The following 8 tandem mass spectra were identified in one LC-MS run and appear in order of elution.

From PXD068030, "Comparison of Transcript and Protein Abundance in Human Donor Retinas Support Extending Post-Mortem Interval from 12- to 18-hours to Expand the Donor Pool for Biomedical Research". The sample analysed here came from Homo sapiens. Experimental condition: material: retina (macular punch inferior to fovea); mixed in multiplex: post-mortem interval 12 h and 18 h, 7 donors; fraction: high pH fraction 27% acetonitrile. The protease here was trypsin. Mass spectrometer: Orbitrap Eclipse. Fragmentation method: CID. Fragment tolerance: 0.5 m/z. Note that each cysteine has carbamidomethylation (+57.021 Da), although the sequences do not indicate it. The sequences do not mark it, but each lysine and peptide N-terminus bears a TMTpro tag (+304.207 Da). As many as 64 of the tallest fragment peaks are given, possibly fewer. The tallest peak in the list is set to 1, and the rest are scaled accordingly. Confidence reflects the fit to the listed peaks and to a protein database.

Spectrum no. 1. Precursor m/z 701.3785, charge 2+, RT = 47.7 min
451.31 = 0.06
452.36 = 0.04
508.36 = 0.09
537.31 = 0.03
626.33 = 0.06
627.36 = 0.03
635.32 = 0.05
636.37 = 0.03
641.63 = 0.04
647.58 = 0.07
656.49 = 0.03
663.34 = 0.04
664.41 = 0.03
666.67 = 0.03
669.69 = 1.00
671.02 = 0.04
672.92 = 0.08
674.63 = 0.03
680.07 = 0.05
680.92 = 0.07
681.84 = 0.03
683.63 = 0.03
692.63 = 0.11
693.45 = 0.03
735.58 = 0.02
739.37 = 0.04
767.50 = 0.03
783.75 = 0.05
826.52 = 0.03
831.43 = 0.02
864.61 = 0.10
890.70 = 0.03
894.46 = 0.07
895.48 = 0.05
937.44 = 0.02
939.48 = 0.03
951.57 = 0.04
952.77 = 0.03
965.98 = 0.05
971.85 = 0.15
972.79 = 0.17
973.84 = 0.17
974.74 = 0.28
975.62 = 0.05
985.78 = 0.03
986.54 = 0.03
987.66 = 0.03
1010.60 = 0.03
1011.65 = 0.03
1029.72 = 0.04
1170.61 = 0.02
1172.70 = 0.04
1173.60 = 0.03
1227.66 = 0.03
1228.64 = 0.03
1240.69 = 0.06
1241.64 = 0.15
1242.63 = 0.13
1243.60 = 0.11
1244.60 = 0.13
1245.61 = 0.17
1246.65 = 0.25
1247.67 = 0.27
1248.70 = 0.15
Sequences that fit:
* SAYLSCLQR [90%]
Peak assignments: 692.63 = prec-H2O²⁺ | 626.33 = b3 | 663.34 = y5 | 739.37 = b4 | 986.54 = b6 | 939.48 = y7 | 1010.60 = y8 | 826.52 = b5 | 1227.66 = b8 | 627.36 = b3 isotope

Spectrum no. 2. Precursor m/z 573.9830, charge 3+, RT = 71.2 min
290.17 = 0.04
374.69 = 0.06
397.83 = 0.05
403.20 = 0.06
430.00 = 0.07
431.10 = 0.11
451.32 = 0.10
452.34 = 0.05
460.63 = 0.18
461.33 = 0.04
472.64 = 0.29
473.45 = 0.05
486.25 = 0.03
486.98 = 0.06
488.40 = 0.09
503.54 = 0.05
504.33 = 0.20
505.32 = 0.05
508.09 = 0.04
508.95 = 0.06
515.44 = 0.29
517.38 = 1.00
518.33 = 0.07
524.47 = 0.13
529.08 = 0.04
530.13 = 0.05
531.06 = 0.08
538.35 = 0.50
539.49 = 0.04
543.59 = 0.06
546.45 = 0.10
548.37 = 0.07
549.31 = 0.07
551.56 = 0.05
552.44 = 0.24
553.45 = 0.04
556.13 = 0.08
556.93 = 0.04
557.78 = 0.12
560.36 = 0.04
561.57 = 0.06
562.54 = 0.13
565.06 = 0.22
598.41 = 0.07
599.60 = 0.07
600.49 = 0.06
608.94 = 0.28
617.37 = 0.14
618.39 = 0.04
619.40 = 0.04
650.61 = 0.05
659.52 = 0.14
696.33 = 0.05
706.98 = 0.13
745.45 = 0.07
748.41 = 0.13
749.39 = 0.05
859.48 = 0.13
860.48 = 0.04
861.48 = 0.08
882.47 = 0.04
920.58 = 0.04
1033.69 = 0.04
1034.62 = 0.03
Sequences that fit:
* WQELNQLTIDR [90%]
Peak assignments: 608.94 = b7²⁺ | 552.44 = b6²⁺ | 504.33 = y4 | 617.37 = y5 | 659.52 = b8²⁺ | 748.41 = b3 | 859.48 = y7 | 706.98 = b9-H2O²⁺ | 488.40 = b5²⁺ | 861.48 = b4 | 745.45 = y6 | 403.20 = y3 | 486.98 = y8²⁺ | 749.39 = b3 isotope | 505.32 = y4 isotope | 619.40 = b2 | 618.39 = y5 isotope | 860.48 = y7 isotope | 290.17 = y2 | 486.25 = y4-H2O

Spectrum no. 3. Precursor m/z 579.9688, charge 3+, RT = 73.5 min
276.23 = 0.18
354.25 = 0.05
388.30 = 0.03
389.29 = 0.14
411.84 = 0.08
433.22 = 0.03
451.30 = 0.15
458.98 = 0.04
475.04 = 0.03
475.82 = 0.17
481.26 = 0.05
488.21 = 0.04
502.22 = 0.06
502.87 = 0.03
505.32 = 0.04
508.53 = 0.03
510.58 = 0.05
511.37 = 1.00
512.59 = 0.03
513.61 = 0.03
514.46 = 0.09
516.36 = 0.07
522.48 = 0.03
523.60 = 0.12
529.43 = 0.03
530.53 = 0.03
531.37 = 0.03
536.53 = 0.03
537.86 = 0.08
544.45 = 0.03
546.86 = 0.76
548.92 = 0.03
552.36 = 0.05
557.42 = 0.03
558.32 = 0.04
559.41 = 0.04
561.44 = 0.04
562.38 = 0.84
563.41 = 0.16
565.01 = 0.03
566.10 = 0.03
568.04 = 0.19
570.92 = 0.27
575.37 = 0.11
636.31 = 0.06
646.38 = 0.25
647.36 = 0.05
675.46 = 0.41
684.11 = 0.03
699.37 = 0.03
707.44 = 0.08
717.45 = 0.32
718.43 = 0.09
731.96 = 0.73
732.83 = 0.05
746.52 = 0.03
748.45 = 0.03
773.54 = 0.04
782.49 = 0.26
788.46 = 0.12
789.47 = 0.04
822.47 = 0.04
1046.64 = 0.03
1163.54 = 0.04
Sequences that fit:
* AEMADQAAAWLTR [90%]
Peak assignments: 511.37 = b7²⁺ | 546.86 = b8²⁺ | 731.96 = b11²⁺ | 675.46 = b10²⁺ | 717.45 = y6 | 782.49 = b12²⁺ | 646.38 = y5 | 276.23 = y2 | 475.82 = b6²⁺ | 389.29 = y3 | 788.46 = y7 | 575.37 = y4 | 718.43 = y6 isotope | 537.86 = b8-H2O²⁺ | 707.44 = b4 | 516.36 = y9²⁺ | 636.31 = b3 | 647.36 = y5 isotope | 458.98 = y8²⁺ | 822.47 = b5 | 789.47 = y7 isotope | 505.32 = b2 | 558.32 = y4-NH3 | 1163.54 = b9 | 557.42 = y4-H2O

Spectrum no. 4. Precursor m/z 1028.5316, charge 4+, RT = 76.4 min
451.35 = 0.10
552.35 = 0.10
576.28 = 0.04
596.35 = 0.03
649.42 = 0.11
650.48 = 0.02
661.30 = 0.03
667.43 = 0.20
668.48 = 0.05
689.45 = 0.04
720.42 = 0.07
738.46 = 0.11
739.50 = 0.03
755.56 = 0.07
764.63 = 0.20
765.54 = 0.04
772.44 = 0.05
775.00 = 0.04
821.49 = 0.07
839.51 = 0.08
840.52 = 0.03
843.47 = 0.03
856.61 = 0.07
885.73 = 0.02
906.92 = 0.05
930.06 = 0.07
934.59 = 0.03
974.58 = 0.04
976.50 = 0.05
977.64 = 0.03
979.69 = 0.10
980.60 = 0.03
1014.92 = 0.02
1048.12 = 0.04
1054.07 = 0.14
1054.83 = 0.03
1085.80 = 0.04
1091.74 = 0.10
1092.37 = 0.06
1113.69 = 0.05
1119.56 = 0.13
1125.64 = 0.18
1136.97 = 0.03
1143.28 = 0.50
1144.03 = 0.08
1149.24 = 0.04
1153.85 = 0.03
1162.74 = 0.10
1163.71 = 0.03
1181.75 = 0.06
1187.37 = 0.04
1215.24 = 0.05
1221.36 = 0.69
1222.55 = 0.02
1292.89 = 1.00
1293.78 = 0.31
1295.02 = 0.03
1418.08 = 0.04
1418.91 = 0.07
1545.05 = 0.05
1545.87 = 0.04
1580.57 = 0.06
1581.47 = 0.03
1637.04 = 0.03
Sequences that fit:
* QYPANQGQEVEYFVAGTHPYPPGPGVALTADTK [90%]
Peak assignments: 1292.89 = b20²⁺ | 764.63 = y13²⁺ | 667.43 = y3 | 738.46 = y4 | 649.42 = y3-H2O | 451.35 = y1 | 552.35 = y2 | 1162.74 = b18²⁺ or y9-NH3 | 979.69 = b14²⁺ | 839.51 = y5 | 720.42 = y4-H2O | 821.49 = y5-H2O | 668.48 = y3 isotope | 840.52 = y5 isotope | 739.50 = y4 isotope | 934.59 = y6-H2O | 596.35 = b2 | 1637.04 = b28²⁺

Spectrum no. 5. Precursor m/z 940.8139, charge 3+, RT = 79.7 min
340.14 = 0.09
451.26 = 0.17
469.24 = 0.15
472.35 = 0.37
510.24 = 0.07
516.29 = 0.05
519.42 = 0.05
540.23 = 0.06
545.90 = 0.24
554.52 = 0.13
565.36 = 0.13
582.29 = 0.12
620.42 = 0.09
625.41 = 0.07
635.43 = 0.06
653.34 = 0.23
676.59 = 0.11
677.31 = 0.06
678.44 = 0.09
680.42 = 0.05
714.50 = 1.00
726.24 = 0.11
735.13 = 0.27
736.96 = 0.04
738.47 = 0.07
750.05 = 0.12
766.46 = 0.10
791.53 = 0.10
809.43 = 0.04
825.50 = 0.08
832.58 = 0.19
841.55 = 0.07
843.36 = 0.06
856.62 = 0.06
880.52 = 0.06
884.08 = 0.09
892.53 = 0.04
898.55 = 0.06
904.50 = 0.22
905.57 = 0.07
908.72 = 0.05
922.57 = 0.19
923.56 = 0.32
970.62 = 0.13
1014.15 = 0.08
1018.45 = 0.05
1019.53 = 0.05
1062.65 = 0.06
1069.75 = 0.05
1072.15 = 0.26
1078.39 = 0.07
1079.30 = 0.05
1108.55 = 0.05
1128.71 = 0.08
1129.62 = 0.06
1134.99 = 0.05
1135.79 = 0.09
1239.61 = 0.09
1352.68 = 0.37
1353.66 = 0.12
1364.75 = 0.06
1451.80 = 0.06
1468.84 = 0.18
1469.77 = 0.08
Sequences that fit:
* VGECEASAMLPLECQYLNK [99%]
Peak assignments: 1352.68 = b10 | 735.13 = y9²⁺ | 1072.15 = b16²⁺ | 1468.84 = y9 | 451.26 = y1 | 565.36 = y2 | 1353.66 = b10 isotope | 791.53 = y10²⁺ | 1239.61 = b9 | 678.44 = y3 | 620.42 = b9²⁺ | 1128.71 = b17²⁺ | 1469.77 = y9 isotope | 841.55 = y4 | 1451.80 = y9-NH3 | 1108.55 = b8 | 892.53 = y12²⁺

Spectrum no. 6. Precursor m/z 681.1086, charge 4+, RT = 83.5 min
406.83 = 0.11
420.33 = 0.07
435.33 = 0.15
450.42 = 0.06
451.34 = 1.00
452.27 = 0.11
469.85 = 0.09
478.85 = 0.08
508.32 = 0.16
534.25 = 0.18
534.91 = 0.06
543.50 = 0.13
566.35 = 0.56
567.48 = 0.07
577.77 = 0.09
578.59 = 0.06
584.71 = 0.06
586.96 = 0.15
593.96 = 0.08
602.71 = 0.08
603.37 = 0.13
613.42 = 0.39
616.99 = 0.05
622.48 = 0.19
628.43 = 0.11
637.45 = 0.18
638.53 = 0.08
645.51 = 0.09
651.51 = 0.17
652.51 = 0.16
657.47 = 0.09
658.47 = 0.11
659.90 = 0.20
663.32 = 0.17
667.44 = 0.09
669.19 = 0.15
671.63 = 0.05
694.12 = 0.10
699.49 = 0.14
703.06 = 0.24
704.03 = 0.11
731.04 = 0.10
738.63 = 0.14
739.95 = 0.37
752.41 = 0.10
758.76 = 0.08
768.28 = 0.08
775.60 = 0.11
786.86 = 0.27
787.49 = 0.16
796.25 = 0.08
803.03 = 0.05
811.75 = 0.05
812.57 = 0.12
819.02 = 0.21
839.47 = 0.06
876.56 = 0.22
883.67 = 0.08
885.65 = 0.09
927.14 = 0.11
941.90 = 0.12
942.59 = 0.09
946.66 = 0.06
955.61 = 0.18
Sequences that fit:
* SPPLIGSESAYESFLSADDK [99%]
Peak assignments: 451.34 = y1 | 566.35 = y2 | 613.42 = b10-H2O²⁺ | 739.95 = y10²⁺ | 819.02 = y12²⁺ | 622.48 = b10²⁺ | 955.61 = y15²⁺ | 699.49 = b4 | 812.57 = b5 | 927.14 = y14²⁺ | 775.60 = y11²⁺ | 452.27 = y1 isotope | 752.41 = y4 | 885.65 = b14²⁺ | 883.67 = y13²⁺ | 567.48 = y2 isotope | 420.33 = y5²⁺ | 839.47 = y5 | 946.66 = y15-H2O²⁺ | 803.03 = b13-H2O²⁺

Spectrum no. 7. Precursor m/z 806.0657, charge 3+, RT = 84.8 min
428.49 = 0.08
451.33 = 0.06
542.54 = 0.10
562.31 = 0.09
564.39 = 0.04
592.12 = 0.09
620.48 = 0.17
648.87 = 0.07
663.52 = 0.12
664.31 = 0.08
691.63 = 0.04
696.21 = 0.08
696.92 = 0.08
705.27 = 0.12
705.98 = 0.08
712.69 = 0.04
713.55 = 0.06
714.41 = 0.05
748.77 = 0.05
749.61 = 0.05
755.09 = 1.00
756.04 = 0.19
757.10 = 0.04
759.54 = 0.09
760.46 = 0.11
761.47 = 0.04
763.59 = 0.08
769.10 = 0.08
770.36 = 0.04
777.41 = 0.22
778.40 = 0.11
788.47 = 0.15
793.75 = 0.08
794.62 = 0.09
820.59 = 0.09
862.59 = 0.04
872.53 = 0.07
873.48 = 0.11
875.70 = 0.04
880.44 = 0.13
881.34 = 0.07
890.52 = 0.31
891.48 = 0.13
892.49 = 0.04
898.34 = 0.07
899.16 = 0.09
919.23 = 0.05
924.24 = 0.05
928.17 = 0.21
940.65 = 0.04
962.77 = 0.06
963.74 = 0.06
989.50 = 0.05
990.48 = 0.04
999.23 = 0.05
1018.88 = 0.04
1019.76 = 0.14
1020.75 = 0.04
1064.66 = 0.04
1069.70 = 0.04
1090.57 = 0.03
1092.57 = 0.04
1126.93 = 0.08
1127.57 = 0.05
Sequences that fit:
* DMLESPDFSTVLNTCLNR [99%]
Peak assignments: 755.09 = b11-H2O²⁺ | 890.52 = y7 | 777.41 = y6 | 928.17 = b14²⁺ | 620.48 = b8²⁺ | 891.48 = y7 isotope | 880.44 = b5 | 778.40 = y6 isotope | 873.48 = y7-NH3 | 562.31 = y4 | 820.59 = b12²⁺ | 769.10 = y13²⁺ | 872.53 = y7-H2O | 881.34 = b5 isotope | 989.50 = y8 | 1092.57 = b7 | 1090.57 = y9

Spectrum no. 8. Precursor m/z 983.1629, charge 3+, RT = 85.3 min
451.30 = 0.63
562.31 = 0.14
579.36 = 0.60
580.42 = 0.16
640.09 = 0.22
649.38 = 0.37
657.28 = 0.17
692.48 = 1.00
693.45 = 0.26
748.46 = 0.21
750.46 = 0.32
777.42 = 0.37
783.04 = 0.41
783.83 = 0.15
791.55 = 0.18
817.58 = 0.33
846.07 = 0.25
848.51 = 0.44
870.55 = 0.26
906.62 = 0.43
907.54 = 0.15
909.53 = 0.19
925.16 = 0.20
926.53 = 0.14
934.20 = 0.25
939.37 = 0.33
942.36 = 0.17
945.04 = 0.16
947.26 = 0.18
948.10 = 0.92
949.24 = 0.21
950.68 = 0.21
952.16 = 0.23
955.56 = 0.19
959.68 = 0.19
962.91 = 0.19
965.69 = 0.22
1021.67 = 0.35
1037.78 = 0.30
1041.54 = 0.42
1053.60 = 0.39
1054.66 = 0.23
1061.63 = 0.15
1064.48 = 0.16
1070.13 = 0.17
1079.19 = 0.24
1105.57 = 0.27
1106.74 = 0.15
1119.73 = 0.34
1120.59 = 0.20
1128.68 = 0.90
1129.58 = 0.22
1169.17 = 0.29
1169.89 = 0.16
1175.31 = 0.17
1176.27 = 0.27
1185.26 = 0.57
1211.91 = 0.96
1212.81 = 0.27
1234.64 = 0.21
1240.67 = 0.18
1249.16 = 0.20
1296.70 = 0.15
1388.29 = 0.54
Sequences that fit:
* NMVQAEQENDTSGWFDVLQK [99%]
Peak assignments: 692.48 = y3 | 948.10 = b14²⁺ | 1128.68 = b17²⁺ | 451.30 = y1 | 579.36 = y2 | 1185.26 = b18²⁺ | 848.51 = b5 | 906.62 = y5 | 783.04 = b11²⁺ | 1053.60 = y6 | 649.38 = b3 | 777.42 = b4 | 1021.67 = b15²⁺ | 1119.73 = b17-H2O²⁺ | 817.58 = b12-H2O²⁺ | 1105.57 = b7 | 1176.27 = b18-H2O²⁺ | 693.45 = y3 isotope | 846.07 = b13-H2O²⁺ | 1079.19 = b16²⁺ | 1054.66 = y6 isotope | 1234.64 = b8 | 1249.16 = b19²⁺ | 791.55 = y4 | 1070.13 = b16-H2O²⁺ | 580.42 = y2 isotope | 1106.74 = b7 isotope | 1296.70 = y8 | 907.54 = y5 isotope | 562.31 = y2-NH3